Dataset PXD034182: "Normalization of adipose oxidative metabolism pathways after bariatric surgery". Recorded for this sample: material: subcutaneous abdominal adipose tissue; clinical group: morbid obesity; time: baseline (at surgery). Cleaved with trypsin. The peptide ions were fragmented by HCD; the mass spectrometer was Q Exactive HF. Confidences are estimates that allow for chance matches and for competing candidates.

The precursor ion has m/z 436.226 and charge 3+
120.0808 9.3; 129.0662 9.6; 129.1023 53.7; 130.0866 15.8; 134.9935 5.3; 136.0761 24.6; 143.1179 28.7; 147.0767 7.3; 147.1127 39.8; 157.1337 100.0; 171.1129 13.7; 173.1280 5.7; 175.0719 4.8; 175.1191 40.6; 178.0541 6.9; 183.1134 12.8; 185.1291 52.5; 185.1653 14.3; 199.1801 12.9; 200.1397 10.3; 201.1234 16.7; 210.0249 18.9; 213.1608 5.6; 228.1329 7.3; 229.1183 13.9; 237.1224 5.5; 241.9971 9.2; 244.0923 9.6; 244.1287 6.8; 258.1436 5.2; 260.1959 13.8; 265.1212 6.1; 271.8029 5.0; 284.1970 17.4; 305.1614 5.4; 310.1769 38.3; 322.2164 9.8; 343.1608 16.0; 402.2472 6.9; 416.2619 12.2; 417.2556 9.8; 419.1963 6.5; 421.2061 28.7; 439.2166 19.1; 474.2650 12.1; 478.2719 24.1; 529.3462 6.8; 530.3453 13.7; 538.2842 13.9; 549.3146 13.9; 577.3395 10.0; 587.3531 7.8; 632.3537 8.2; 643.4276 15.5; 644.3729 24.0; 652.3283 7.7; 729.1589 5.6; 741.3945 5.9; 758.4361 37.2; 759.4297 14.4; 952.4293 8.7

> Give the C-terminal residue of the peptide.
Residue: lysine (K).

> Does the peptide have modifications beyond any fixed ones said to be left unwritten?
The answer is no.

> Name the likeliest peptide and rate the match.
AIVAGDQNVEYK, probability 0.99

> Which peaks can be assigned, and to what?
147.1127 y(1), 310.1769 y(2), 439.2166 y(3), 538.2842 y(4), 652.3283 y(5), 952.4293 y(8), 185.1291 b(2), 284.1970 b(3), 129.1023 y(1)-H2O, 130.0866 y(1)-NH3, 147.0767 y(2)-NH3^2, 421.2061 y(3)-H2O, 157.1337 a(2), 228.1329 internal VAG, 244.0923 internal AGD, 343.1608 internal NVE, 136.0761 immonium Y

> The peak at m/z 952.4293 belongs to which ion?
Identity of m/z 952.4293: y(8) - the last 8 residues (GDQNVEYK), charge 1+.

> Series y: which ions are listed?
y1, y2, y3, y4, y5 and y8.

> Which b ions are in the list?
b2 and b3.

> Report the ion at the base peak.
m/z 157.1337 is assigned as a(2), that is, the first 2 residues (AI), charge 1+, minus CO.